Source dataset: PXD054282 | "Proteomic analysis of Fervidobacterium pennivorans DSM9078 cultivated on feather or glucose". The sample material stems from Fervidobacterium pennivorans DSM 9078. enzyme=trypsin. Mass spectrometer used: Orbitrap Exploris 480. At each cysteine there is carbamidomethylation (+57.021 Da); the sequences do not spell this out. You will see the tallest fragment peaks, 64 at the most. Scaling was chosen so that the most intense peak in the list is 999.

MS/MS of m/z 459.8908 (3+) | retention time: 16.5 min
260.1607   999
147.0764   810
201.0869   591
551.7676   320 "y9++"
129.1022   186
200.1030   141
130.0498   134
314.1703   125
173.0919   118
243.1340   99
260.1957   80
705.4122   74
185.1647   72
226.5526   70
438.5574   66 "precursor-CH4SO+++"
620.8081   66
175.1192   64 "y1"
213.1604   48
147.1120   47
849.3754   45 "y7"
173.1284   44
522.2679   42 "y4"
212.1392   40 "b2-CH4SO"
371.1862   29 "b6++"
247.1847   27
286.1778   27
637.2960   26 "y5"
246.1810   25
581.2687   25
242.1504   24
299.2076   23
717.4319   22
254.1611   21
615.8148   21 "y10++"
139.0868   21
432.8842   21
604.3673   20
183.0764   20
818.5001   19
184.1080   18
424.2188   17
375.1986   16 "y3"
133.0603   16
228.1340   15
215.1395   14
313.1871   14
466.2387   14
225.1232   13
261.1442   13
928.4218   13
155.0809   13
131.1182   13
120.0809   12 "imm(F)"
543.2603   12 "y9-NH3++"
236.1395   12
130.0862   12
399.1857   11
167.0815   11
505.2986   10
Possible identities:
  M(ox)KPRPDDFAER (0.90)
Modified residues: oxidation on M1
Intensity explained: 14%
Source protein: D-ornithine 4,5-aminomutase S subunit (Ferpe_1993, H9UEU8)
Location: 1-11
Observed mass: 1376.651 Da
Order taken from the database: P3-R4, P5-D6, A9-E10
Likely also present: VLTVETKK/2 at m/z 459.29, with y1 147.1120, b2 213.1604, y4 505.2986, y5 604.3673, y6 705.4122, y7 818.5001